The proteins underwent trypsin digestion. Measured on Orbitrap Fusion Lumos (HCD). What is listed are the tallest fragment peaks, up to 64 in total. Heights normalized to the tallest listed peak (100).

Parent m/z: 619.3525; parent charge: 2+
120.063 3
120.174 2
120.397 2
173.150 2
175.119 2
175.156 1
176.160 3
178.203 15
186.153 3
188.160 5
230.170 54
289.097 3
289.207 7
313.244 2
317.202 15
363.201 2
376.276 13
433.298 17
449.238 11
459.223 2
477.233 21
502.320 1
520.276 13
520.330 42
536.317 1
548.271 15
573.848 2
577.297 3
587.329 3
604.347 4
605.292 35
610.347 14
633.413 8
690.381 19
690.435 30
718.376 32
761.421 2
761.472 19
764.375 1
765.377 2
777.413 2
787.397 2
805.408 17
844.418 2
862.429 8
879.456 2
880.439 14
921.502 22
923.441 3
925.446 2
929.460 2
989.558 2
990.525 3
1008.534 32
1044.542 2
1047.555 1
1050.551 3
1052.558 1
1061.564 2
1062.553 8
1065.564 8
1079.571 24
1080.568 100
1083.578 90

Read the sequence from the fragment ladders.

Precursor: m/z 619.3525; charge: 2+; neutral mass: 1236.690 Da.

y ions: C-terminus first, starting mass water plus a proton (19.018):
y1 376.276: +357.258 = K(+229.16)
y2 433.298: +57.022 = G
y3 520.330: +87.032 = S
y4 633.413: +113.083 = L/I
y5 690.435: +57.022 = G
y6 761.472: +71.037 = A
y7 921.502: +160.030 = C(+57.02)
From the last y ion to the intact peptide (MH+): 316.20 = S with the terminal +229.16

b series, N-terminal residue first, counted from a proton (1.007):
b1 317.202: +316.195 = S with the terminal +229.16
b2 477.233: +160.031 = C(+57.02)
b3 548.271: +71.038 = A
b4 605.292: +57.021 = G
b5 718.376: +113.084 = L/I
b6 805.408: +87.032 = S
b7 862.429: +57.021 = G
Delta mass, final b ion to full peptide (MH+ minus water): 357.26 = K(+229.16)

The peptide comes out as (+229.16)-SC(+57.02)AGISGK(+229.16), calculated mass 1236.690 Da. The steps do not tell L from I, so the letters chosen there are not shown by the ladders.

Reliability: 99%
What each peak is:
| m/z | ion |
|---|---|
| 230.170 | tag ion |
| 289.097 | int C(+57.02)AG |
| 289.207 | a1 |
| 317.202 | b1 |
| 376.276 | y1 |
| 433.298 | y2 |
| 449.238 | a2 |
| 459.223 | b2-H2O |
| 477.233 | b2 |
| 502.320 | y3-H2O |
| 520.276 | a3 |
| 520.330 | y3 |
| 548.271 | b3 |
| 577.297 | a4 |
| 605.292 | b4 |
| 610.347 | p-H2O++ |
| 633.413 | y4 |
| 690.381 | a5 |
| 690.435 | y5 |
| 718.376 | b5 |
| 761.472 | y6 |
| 777.413 | a6 |
| 787.397 | b6-H2O |
| 805.408 | b6 |
| 844.418 | b7-H2O |
| 862.429 | b7 |
| 921.502 | y7 |